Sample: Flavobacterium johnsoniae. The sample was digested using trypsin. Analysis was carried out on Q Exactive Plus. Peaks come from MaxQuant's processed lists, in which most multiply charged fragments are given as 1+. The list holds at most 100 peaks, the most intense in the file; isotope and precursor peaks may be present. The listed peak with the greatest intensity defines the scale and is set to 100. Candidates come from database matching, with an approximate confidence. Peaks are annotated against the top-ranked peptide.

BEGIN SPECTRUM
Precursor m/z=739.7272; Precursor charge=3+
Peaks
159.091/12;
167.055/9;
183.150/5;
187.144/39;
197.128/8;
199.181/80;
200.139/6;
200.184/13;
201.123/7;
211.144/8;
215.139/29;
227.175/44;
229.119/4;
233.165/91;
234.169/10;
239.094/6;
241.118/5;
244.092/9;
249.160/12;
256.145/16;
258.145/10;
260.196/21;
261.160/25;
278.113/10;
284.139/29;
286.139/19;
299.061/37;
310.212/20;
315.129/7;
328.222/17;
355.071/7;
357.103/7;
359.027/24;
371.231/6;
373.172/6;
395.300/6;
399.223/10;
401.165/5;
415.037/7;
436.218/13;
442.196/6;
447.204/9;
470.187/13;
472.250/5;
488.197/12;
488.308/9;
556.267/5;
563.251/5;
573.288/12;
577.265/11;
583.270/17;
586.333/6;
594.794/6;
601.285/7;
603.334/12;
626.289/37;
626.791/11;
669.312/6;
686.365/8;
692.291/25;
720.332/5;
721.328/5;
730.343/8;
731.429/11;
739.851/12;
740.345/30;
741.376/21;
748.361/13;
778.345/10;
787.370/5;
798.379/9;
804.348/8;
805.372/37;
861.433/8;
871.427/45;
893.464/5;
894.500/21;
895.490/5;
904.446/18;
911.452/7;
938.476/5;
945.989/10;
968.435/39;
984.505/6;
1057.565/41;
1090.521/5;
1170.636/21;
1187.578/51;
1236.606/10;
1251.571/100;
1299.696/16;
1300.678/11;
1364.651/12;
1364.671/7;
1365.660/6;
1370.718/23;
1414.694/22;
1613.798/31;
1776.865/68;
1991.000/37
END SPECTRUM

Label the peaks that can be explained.
199.181 a2, 1776.865 y14, 227.175 b2, 1991.000 y16, 1613.798 y13, 1370.718 y11, 1170.636 y9, 260.196 y2, 741.376 y12-H2O^2, 894.500 y7, 310.212 b3-H2O, 328.222 b3, 200.184 a2 13C, 603.334 y5, 731.429 y6, 488.308 y4, 315.129 int NEA, 371.231 y3-H2O

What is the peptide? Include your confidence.
1. LLTLYNEAELYYKDVELK | 0.99